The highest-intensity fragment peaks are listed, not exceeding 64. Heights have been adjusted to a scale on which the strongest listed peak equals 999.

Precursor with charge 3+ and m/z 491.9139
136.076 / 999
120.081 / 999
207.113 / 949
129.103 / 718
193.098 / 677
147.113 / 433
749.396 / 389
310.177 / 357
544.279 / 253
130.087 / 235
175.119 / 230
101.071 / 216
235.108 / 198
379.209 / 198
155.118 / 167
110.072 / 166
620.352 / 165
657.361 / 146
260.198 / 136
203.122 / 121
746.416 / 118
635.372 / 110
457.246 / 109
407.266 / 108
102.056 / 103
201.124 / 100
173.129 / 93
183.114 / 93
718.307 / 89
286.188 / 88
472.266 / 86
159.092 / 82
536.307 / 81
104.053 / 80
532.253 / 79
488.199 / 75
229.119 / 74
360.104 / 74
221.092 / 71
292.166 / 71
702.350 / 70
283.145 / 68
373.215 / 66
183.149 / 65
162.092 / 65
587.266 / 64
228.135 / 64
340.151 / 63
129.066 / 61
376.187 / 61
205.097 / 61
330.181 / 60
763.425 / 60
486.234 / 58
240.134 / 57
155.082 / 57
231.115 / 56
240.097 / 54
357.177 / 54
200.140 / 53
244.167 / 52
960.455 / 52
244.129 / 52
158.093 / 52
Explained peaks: 147.113 y1, 310.177 y2, 457.246 y3, 544.279 y4, 657.361 y5, 231.115 b2, 718.307 b6, 129.103 y1-18, 130.087 y1-17, 292.166 y2-18, 203.122 a2, 486.234 prec-17^3+, 360.104 int. DDE, 488.199 int. KDDE, 102.056 imm. E, 104.053 imm. M, 120.081 imm. F, 136.076 imm. Y
Shortlist:
1) VMKDDEVLSFYK (very high, 99%)
Formula: C67H104N14O21S
Monoisotopic mass: 1472.7221 Da
Precursor mass error: -1.5 ppm
Explained intensity: 45%
Bonds covered: 7 of 11

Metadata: Origin (species): Neurospora crassa. The sample: strain: FGSC 2489; genotype: wild type; medium: Vogel's salts, pre-grown on 2% sucrose; treatment: D-galacturonic acid + L-rhamnose; dose: 1 mM each; time: 2 minute. Protease: trypsin. The mass spectrometer was Q Exactive.